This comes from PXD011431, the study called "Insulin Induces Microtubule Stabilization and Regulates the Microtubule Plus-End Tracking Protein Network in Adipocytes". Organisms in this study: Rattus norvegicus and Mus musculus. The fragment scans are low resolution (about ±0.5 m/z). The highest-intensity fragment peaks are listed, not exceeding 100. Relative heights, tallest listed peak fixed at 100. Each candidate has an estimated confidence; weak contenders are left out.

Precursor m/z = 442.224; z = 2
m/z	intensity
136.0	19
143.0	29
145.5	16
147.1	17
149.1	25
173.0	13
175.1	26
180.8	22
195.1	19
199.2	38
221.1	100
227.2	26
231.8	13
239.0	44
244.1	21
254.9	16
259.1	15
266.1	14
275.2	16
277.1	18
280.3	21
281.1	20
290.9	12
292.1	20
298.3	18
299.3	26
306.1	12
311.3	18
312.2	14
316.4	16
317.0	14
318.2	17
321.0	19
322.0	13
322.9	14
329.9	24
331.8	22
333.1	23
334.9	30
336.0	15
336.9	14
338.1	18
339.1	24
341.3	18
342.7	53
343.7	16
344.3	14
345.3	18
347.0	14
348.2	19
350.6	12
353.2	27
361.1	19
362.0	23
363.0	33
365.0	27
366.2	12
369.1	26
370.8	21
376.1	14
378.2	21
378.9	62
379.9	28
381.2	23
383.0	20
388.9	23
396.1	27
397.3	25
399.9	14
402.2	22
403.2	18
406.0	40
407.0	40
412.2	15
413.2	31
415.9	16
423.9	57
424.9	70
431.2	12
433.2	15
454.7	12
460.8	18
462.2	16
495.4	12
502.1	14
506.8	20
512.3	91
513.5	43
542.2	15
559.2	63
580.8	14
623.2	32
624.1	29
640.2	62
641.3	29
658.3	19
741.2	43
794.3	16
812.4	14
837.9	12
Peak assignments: b2 at 143.0; y1 at 175.1; b3 or y2-H3PO4 at 244.1; precursor-H2O²⁺ at 433.2; y3 at 512.3; b5 or y4-H3PO4 at 542.2; y4 at 640.2; y4 M+1 at 641.3; y5 at 741.2; y6 at 812.4
Leading candidate: AATKK[Acetyl]S[Phospho]R
Probability: 0.65
Other contenders: AATK[Acetyl]KS[Phospho]R (0.30)
Observed mass: 882.433 Da